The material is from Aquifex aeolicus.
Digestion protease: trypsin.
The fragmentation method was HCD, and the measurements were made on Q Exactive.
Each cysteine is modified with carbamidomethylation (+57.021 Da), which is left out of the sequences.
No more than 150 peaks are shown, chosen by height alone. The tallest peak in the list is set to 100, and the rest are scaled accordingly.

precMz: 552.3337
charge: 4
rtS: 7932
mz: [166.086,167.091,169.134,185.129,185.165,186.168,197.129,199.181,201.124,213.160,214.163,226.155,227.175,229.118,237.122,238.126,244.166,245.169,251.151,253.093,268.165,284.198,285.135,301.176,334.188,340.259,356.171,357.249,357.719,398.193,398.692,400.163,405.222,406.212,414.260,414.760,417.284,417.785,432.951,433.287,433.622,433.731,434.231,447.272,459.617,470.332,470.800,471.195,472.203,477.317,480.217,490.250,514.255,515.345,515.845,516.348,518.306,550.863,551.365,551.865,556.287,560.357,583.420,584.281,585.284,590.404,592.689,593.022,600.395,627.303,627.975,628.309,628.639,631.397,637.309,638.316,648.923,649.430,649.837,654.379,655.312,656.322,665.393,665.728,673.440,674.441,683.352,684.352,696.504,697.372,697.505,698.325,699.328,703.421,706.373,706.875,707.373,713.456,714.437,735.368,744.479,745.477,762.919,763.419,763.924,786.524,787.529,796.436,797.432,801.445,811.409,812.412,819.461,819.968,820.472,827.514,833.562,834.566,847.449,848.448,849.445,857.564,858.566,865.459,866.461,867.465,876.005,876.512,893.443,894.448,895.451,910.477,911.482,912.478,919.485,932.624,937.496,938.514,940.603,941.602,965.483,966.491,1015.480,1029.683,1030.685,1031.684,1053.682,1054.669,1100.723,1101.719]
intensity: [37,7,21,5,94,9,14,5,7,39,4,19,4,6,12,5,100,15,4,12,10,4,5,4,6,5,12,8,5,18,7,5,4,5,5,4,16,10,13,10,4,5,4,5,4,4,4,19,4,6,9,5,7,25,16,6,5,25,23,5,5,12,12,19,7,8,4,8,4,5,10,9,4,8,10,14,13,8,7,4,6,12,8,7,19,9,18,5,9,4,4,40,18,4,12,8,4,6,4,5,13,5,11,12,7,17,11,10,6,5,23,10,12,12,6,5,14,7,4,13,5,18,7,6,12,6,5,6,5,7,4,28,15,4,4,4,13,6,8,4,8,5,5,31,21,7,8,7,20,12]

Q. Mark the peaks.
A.
ion	m/z
y2	244.166
y3	357.249
y4	470.332
y5	583.420
y6	696.504
y7	833.562
y7++	417.284
y8	932.624
y9	1029.683
y9++	515.345
y10	1100.723
y11++	600.395
y12++	648.923
y12+++	432.951
y16+++	592.689
y18+++	665.393
b2	213.160
b3	284.198
b6	683.352
b7	796.436
b8	910.477
y2-H2O	226.155
b8-NH3	893.443
a2	185.165
int PVA	268.165
int PVH	334.188
int ILI	340.259
int AFH	356.171
int FHD	400.163
int APVH	405.222
int PVHI	447.272
int AFHD	471.195
int HILI	477.317
int HDIN	480.217
int PVHIL	560.357
int PVHILI	673.440
a2 13C	186.168
b2 13C	214.163
y2 13C	245.169
y7++ 13C	417.785
y12+++ 13C	433.287
y12+++ 13C2	433.622
int AFHD 13C	472.203
y9++ 13C	515.845
y9++ 13C2	516.348
y16+++ 13C	593.022
y12++ 13C	649.430
y18+++ 13C	665.728
int PVHILI 13C	674.441
b6 13C	684.352
y6 13C	697.505
y7 13C	834.566
b8 13C	911.482
b8 13C2	912.478
y9 13C	1030.685
y9 13C2	1031.684
y10 13C	1101.719

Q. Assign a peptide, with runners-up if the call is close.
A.
#1 VLAFHDINPVAPVHILIIPK, almost certain

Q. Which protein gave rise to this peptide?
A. Uncharacterized HIT-like protein aq_141 (aq_141, O66536), residues 27 to 46.

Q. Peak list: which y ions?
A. y2, y3, y4, y5, y6, y7, y8, y9, y10, y11, y12, y16 and y18.

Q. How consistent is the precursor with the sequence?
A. Expected m/z 552.3332; deviation +0.9 ppm.

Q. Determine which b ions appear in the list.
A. b2, b3, b6, b7 and b8.